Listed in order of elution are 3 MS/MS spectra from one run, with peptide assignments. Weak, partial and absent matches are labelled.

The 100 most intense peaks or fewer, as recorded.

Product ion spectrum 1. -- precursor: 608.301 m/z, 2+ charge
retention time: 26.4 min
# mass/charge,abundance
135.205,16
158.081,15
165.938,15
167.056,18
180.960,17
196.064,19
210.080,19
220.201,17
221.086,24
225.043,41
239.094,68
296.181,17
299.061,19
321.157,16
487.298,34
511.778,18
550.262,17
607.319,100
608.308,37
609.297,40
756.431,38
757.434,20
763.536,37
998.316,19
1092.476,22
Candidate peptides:
* GSGEEPATPSRK	tentative, 60%
* other	tentative, 40%
Identified fragments:
* 487.298 = y(4)
* 756.431 = y(7) +PAT
* 757.434 = y(7) 13C

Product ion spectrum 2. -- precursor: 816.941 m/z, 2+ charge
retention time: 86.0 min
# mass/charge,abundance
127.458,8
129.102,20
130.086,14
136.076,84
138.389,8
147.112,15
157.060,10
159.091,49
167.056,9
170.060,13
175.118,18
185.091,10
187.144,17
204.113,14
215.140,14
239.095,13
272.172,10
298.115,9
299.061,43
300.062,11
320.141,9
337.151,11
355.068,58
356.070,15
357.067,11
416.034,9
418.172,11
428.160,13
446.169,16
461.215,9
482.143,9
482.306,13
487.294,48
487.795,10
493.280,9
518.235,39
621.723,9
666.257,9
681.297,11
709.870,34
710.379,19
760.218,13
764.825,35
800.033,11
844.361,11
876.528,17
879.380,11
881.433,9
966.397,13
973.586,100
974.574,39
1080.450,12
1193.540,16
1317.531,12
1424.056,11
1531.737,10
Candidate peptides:
* TIPSTC[Carbamidomethyl]PPPSLPPIR	fairly confident, 85%
* other	doubtful, 15%
Identified fragments:
* 175.118 = y(1) +R
* 482.306 = y(4) +PPI
* 876.528 = y(8)
* 973.586 = y(9) +P
* 487.294 = y(9)++
* 709.870 = y(13)++
* 215.140 = b(2) +TI
* 187.144 = a(2)
* 446.169 = internal PSTC[Carbamidomethyl]
* 487.795 = y(9)++ 13C

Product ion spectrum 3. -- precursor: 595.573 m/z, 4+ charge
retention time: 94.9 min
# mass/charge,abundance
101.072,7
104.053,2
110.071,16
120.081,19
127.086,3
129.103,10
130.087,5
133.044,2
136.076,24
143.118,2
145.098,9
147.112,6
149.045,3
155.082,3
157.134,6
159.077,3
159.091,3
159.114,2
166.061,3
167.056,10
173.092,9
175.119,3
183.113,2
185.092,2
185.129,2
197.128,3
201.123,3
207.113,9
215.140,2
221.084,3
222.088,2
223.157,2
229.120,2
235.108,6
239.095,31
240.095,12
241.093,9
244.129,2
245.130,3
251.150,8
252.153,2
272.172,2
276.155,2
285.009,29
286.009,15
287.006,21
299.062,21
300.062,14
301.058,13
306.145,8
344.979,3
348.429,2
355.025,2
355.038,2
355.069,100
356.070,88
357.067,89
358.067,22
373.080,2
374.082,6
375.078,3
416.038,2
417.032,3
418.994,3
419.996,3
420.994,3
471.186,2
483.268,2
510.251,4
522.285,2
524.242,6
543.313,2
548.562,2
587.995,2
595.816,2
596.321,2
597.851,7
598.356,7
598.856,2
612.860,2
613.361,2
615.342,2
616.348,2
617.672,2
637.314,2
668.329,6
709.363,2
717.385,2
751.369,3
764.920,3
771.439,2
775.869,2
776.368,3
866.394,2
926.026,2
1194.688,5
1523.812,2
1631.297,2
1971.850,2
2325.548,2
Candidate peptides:
* LHVNGQITVHSLDALLC[Carbamidomethyl]HVPR	tentative, 40%
* other	tentative, 60%
Identified fragments:
* 175.119 = y(1) +R
* 272.172 = y(2) +P
* 668.329 = y(5) +C[Carbamidomethyl]HV
* 483.268 = y(8)++ +ALL
* 251.150 = b(2) +LH
* 223.157 = a(2)
* 101.072 = imm Q
* 110.071 = imm H
* 133.044 = imm C(cam)
* 252.153 = b(2) 13C

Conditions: The sample is from Mus musculus. Conditions of this sample: strain: E14 embryonic stem cells; material: nuclear extract; genotype: endogenous N-terminal FLAG-HA-tagged Kat6b; treatment: FLAG affinity purification, bait KAT6B; extract: anti-FLAG pull-down eluate, in-gel trypsin digest. Enzyme: trypsin. Note that the data were acquired on Orbitrap Fusion Lumos with HCD fragmentation.